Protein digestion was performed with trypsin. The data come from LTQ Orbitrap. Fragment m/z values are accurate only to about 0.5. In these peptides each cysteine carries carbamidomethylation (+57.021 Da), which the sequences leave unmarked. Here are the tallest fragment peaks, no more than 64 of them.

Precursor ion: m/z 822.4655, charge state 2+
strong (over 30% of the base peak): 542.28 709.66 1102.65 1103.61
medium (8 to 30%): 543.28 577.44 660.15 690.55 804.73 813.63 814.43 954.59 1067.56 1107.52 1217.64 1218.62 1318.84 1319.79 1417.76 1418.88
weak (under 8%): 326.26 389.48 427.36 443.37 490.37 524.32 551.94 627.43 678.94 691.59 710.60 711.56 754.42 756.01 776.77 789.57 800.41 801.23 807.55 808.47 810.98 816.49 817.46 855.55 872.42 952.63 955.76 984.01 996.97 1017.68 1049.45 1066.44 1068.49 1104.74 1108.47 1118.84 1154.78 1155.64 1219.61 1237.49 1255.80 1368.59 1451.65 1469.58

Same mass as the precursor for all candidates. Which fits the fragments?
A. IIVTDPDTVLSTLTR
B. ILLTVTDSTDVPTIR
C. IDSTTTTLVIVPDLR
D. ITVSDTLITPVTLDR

Candidate A, IIVTDPDTVLSTLTR. Counting the matched b and y ions gives 23 for A, 8 for B, 1 for C and 2 for D.

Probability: 0.99
Matched peaks: 326.26: b3 | 389.48: y3 | 427.36: b4 | 490.37: y4 | 524.32: b5-H2O | 542.28: b5 | 543.28: b5 13C | 551.94: y10++ | 577.44: y5 | 660.15: y12++ | 690.55: y6 | 691.59: y6 13C | 709.66: y13++ | 754.42: b7 | 789.57: y7 | 813.63: precursor-H2O++ | 855.55: b8 | 872.42: y8-H2O | 954.59: b9 | 955.76: b9 13C | 1067.56: b10 | 1068.49: b10 13C | 1102.65: y10 | 1103.61: y10 13C | 1154.78: b11 | 1155.64: b11 13C | 1217.64: y11 | 1218.62: y11 13C | 1255.80: b12 | 1318.84: y12 | 1319.79: y12 13C | 1417.76: y13